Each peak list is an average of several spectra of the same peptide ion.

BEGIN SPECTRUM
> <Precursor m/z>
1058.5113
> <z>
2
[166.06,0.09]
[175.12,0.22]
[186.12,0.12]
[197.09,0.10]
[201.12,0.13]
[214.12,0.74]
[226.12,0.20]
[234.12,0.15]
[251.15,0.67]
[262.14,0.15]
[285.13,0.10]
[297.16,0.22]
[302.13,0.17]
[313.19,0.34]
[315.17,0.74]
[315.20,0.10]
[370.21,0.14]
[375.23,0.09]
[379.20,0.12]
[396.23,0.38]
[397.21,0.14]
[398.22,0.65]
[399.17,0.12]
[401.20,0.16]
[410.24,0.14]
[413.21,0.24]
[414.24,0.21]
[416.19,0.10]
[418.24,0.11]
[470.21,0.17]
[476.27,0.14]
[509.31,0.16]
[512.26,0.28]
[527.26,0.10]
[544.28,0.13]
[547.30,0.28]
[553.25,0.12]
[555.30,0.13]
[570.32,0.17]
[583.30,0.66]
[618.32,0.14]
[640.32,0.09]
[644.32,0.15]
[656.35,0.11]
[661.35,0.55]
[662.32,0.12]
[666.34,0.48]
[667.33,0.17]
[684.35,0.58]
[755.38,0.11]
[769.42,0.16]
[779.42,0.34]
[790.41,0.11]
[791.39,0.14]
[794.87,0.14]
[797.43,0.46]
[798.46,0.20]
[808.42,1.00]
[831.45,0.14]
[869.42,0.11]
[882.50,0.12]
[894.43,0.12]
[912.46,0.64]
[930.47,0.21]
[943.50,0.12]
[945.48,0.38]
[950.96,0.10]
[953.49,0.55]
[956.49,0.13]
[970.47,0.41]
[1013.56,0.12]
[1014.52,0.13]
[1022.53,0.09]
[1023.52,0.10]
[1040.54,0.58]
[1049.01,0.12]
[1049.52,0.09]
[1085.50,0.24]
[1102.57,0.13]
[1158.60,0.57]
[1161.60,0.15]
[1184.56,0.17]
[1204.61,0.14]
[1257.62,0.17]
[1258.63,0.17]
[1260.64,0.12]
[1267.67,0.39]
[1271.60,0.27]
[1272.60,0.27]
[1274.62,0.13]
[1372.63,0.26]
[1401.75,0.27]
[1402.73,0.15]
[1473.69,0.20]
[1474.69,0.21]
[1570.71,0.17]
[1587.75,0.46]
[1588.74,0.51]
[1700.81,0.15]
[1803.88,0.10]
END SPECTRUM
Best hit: VN[+0.9840]VTIN[+0.9840]TTSVDTNHAERDK
Confidence: confident
Lower-ranked matches: none
Mods: deamidation on N2 and deamidation on N6
Monoisotopic mass: 2115.0080 Da
Share of listed intensity explained: 16%
Cleavages seen: 12 of 18
From protein: Protein YceI (yceI, P0A8X2)
Location: 71-89
Residues whose order the peaks leave open: V1-I5, A15-E16, D18-K19
Fragment annotation: y(2) (262.14) | y(3) (418.24) | y(5) (618.32) | y(6) (755.38) | y(7) (869.42) | y(8) (970.47) | y(9) (1085.50) | y(10) (1184.56) | y(11) (1271.60) | y(12) (1372.63) | y(13) (1473.69) | y(14) (1588.74) | y(14)++ (794.87) | y(14)-H2O (1570.71) | b(2)-H2O (197.09) | b(4)-H2O (397.21) | p-H2O++ (1049.52) | y(11) 13C (1272.60) | y(13) 13C (1474.69)

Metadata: Source species: Escherichia coli. Ion dissociation was performed by HCD.